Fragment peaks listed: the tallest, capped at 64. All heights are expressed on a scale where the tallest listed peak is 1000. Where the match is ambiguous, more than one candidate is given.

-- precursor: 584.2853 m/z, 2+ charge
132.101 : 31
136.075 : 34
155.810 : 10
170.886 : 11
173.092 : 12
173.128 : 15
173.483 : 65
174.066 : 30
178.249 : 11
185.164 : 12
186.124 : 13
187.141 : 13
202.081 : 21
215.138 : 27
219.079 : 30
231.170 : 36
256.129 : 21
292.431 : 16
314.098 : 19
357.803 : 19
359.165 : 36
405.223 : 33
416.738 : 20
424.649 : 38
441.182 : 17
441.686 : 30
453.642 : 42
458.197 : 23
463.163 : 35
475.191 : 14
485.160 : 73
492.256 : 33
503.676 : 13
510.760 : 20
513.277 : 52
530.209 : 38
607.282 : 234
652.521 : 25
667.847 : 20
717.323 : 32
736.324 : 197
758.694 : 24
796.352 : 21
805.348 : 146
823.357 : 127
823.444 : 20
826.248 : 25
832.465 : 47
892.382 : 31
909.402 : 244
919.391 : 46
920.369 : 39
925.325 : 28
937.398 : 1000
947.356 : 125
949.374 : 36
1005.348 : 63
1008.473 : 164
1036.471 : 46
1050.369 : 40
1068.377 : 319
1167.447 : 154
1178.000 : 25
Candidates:
  RTFSDESNVL [99%]
Modified residues: none | Formula: C49H78N14O19 | Theoretical neutral mass: 1166.5568 Da | Error: -0.6 ppm | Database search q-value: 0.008 | Source protein: Phospholipid-transporting ATPase IG (ATP11C, Q8NB49) | Neutral mass: 1166.556 Da | Residues the ladder does not order: R1-F3
Labelled peaks: y1 at 132.10, y2 at 231.17, b3 at 405.22, b4 at 492.26, b5 at 607.28, b6 at 736.32, b7 at 823.36, b8 at 937.40, b9 at 1036.47, b7-H2O at 805.35, b8-H2O at 919.39, b8-NH3 at 920.37, a8 at 909.40, a9 at 1008.47, internal SN at 202.08

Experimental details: Origin (species): Homo sapiens. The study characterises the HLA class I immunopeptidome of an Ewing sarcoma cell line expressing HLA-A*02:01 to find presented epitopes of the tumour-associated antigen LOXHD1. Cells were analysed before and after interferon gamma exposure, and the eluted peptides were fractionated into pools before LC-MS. Recorded for this sample: run type: fraction series; strain: SK-N-MC expressing HLA-A*02:01; material: cells; health: Ewing sarcoma; treatment: untreated; extract: HLA class I peptides (bb7.2 immunoprecipitation); fraction: 5. Undigested sample; no protease applied. Instrument | Orbitrap Fusion.